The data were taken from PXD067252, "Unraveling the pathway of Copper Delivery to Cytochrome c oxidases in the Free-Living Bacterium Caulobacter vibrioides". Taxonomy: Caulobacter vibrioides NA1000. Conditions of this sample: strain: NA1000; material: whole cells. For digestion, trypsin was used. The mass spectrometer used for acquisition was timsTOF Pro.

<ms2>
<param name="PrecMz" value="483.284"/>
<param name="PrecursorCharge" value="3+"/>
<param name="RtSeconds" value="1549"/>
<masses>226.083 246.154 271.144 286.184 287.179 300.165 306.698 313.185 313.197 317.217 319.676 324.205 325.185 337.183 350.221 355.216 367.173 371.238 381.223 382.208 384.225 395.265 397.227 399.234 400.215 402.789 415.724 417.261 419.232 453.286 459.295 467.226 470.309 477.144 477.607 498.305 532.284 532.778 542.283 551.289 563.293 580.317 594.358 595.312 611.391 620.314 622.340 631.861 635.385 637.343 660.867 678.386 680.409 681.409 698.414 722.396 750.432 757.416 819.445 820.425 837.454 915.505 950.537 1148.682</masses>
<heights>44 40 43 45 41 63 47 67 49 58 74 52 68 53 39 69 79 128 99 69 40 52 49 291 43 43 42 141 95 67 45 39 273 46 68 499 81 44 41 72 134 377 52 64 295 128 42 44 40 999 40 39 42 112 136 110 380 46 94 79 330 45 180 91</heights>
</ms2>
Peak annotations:
- 286.184: y2-NH3
- 300.165: b3
- 313.185: internal-NVV
- 371.238: a4
- 381.223: b4-H2O
- 382.208: b4-NH3
- 399.234: b4
- 417.261: y3
- 419.232: y7 2+
- 470.309: a5
- 477.607: precursor-NH3 3+
- 498.305: b5
- 563.293: y4-NH3
- 580.317: y4
- 594.358: b6-NH3
- 611.391: b6
- 620.314: y5-NH3
- 631.861: y11 2+
- 637.343: y5
- 680.409: b7-H2O
- 698.414: b7
- 750.432: y6
- 819.445: y7-H2O
- 820.425: y7-NH3
- 837.454: y7
- 950.537: y8
- 1148.682: y10
Possible identities:
#1 KGNVVLSLGYNKR 0.99
Monoisotopic mass: 1446.8307 Da
Source protein: TonB-dependent receptor (CCNA_02910, A0A0H3CBS1)
Residues whose order the peaks leave open: K1-G2, N11-R13